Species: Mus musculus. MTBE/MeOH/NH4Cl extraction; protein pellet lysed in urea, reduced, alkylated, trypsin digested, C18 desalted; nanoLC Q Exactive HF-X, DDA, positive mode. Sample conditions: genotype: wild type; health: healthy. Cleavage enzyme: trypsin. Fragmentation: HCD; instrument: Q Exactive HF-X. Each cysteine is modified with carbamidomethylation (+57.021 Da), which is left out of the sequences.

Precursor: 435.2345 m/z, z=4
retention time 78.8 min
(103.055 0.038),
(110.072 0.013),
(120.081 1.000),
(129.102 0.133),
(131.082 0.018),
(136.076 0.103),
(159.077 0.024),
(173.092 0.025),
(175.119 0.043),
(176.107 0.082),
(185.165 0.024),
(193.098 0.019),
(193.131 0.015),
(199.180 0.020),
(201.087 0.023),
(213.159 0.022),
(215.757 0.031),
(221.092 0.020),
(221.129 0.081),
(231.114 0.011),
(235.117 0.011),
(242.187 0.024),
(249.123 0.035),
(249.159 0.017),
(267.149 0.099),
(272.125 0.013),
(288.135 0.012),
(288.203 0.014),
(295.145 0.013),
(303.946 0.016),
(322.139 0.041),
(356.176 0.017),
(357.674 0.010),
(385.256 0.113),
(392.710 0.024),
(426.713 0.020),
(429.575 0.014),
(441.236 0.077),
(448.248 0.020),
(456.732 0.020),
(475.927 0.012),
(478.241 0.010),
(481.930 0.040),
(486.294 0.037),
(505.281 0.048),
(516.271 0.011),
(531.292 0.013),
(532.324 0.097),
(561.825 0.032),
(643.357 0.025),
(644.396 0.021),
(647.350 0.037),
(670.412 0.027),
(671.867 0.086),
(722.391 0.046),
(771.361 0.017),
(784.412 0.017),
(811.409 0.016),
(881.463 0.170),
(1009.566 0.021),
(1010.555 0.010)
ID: FFTGYIKPHDFPIR - near certain
Chemical formula: C86H120N20O19 | Calculated mass: 1736.9039 Da | Precursor mass error: +2.9 ppm | Share of listed intensity explained: 77% | Bond coverage: 12 of 13 | Protein: Beta-1,3-galactosyltransferase 5 (B3galt5, Q9JI67) | Location: 177-190 | Order not fixed by the main ion series: none
Ions assigned:
ion	m/z
y1 +R	175.12
y2 +I	288.20
y3 +P	385.26
y3++	193.13
y4 +F	532.32
y5 +D	647.35
y6 +H	784.41
y6++	392.71
y7 +P	881.46
y7++	441.24
y8 +K	1009.57
y8++	505.28
y9++ +I	561.83
y10++ +Y	643.36
y11++ +G	671.87
y11+++	448.25
y12++ +T	722.39
y12+++	481.93
b2 +FF	295.15
a2	267.15
TG-CO internal	131.08
TG internal	159.08
GY-CO internal	193.10
GY internal	221.09
FT-CO internal	221.13
FT-H2O internal	231.11
IK internal	242.19
FT internal	249.12
TGY internal	322.14
KPHD internal	478.24
imm. H	110.07
imm. F	120.08
imm. Y	136.08